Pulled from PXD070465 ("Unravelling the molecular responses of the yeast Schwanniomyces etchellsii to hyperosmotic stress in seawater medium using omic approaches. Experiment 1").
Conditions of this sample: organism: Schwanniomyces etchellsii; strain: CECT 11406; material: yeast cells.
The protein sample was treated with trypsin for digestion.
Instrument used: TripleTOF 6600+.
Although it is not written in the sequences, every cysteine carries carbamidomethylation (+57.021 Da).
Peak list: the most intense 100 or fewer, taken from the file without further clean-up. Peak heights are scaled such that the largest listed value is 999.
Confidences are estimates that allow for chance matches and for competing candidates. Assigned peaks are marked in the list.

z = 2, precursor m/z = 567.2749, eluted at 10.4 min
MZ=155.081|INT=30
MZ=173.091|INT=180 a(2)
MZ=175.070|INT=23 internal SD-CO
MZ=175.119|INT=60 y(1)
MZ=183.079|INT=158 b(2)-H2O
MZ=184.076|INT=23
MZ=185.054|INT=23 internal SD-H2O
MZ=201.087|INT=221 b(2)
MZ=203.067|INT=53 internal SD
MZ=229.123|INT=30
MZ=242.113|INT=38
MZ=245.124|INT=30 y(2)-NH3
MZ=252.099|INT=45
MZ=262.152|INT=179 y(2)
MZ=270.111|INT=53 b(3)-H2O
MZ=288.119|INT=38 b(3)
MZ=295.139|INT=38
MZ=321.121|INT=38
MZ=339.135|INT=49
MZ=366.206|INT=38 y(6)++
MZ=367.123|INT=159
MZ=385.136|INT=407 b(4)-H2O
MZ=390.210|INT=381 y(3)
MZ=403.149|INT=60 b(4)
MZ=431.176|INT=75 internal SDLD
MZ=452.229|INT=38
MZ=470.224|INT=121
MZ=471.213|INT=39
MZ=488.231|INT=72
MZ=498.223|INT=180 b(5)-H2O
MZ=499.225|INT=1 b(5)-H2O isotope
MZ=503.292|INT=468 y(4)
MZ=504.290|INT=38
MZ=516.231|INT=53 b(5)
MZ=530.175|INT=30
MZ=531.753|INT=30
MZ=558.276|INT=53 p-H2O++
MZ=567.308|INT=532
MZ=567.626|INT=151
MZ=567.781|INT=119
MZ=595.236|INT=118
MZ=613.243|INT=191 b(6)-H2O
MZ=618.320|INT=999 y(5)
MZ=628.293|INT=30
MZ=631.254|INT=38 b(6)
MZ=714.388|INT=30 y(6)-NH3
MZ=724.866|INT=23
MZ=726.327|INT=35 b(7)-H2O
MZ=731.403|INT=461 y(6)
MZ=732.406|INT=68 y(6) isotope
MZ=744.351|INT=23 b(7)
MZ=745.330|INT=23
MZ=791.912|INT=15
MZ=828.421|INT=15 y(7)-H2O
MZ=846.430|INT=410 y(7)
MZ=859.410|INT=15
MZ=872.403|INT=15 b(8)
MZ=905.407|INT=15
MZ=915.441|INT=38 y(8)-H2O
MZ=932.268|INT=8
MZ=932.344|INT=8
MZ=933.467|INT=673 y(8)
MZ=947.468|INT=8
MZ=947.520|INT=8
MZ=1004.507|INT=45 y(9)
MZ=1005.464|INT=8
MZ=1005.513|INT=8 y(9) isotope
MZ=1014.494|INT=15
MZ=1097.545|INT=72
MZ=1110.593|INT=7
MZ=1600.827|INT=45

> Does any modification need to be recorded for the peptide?
No, none.

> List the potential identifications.
EASDLDIQSR - firm

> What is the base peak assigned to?
Ion y(5) is the peak at m/z 618.320: the last 5 residues (DIQSR), charge 1+.